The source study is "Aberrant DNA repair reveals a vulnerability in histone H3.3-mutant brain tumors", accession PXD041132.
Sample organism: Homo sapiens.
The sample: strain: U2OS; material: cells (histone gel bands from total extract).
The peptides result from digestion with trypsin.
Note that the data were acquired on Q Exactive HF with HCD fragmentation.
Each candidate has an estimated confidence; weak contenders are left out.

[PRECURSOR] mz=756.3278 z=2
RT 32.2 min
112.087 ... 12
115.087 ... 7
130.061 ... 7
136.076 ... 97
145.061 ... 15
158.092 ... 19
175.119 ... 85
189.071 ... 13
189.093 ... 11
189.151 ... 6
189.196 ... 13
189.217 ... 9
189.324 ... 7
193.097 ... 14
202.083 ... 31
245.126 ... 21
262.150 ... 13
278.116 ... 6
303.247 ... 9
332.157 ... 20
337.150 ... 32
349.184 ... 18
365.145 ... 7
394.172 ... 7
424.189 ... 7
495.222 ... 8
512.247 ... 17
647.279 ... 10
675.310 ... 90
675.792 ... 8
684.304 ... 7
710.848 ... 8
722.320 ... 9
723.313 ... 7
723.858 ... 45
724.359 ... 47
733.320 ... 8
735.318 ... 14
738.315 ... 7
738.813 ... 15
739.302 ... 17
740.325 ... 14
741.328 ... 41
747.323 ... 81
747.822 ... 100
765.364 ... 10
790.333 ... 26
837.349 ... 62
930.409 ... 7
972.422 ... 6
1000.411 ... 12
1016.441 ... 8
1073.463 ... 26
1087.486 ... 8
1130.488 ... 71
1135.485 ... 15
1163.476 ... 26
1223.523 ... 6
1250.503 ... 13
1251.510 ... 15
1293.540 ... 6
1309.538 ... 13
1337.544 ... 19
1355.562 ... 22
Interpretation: SGGYGGSRDYYSSR
Probability correct: 99%
Mods: none
Monoisotopic mass: 1510.6437 Da
Cleavages seen: 9 of 13
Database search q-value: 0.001
Source protein: Cold-inducible RNA-binding protein (CIRBP, Q14011)
Residues the ladder does not order: S1-G2, G5-R8
Annotation: y1 175.119 | y2 262.150 | y3 349.184 | y4 512.247 | y5 675.310 | y6 790.333 | y12++ 684.304 | b2 145.061 | b3 202.083 | b4 365.145 | b8 722.320 | b9 837.349 | b10 1000.411 | b11 1163.476 | b12 1250.503 | b13 1337.544 | y1-NH3 158.092 | y2-NH3 245.126 | y3-NH3 332.157 | y4-NH3 495.222 | y8-NH3 1016.441 | y9-NH3 1073.463 | y10-NH3 1130.488 | y11-NH3 1293.540 | y11-NH3++ 647.279 | y12-NH3++ 675.792 | a4 337.150 | a10 972.422 | a11 1135.485 | a13 1309.538 | parent-H2O++ 747.323 | parent-NH3++ 747.822 | int. GGY 278.116 | imm(R-NH3) 112.087 | imm(Y) 136.076 | b12 M+1 1251.510